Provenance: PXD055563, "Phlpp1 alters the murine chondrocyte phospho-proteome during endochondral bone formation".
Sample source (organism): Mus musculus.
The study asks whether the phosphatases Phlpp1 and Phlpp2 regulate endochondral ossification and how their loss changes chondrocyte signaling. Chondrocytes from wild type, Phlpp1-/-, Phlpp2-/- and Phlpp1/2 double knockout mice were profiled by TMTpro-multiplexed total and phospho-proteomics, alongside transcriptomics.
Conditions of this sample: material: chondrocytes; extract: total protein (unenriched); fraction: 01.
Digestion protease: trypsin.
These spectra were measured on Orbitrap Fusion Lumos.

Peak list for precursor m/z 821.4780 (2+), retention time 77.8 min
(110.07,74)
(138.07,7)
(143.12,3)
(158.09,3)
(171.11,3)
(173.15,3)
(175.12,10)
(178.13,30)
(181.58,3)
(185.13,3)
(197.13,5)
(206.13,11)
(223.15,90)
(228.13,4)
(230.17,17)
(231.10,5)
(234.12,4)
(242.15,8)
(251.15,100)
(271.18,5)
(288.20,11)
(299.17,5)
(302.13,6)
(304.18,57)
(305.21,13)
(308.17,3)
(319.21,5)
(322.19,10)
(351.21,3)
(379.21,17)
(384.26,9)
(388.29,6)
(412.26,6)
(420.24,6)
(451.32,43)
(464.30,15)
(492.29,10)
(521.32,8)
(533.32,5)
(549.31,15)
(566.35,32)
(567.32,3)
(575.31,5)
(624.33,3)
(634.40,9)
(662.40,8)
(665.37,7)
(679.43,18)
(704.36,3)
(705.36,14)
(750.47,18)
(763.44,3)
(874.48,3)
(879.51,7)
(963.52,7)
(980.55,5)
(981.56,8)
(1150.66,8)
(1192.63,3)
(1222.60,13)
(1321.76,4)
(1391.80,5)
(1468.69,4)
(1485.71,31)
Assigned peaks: 451.32 [y1 +K(+304.21)]; 566.35 [y2 +D]; 679.43 [y3 +I]; 750.47 [y4 +A]; 879.51 [y5 +E]; 980.55 [y6 +T]; 1150.66 [y8 +GL]; 1391.80 [y11 +AGL]; 251.15 [b2 +HL]; 322.19 [b3 +A]; 379.21 [b4 +G]; 492.29 [b5 +L]; 549.31 [b6 +G]; 662.40 [b7 +L]; 763.44 [b8 +T]; 963.52 [b10 +EA]; 567.32 [y8-NH3(2+)]; 304.18 [b3-H2O]; 874.48 [b9-H2O]; 223.15 [a2]; 351.21 [a4]; 464.30 [a5]; 521.32 [a6]; 634.40 [a7]; 143.12 [internal-GL-CO]; 171.11 [internal-GL]; 185.13 [internal-LA]; 228.13 [internal-GLG]; 231.10 [internal-TE]; 242.15 [internal-LAG]; 299.17 [internal-AGLG]; 302.13 [internal-TEA]; 110.07 [H immonium]; 305.21 [tag ion]
Call: HLAGLGLTEAIDK(+304.21)
Estimated confidence: 99%
Also possible: nothing close
Modified residues: a TMTpro tag on K13; Molecular formula: C67[13C]7H125N17[15N]2O22; Calculated monoisotopic mass: 1640.9422 Da; Explained intensity: 72%; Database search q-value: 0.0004; Protein match: Serpin H1 (Serpinh1, P19324); Location: 319-331; Species: Mus musculus; Observed mass: 1640.941 Da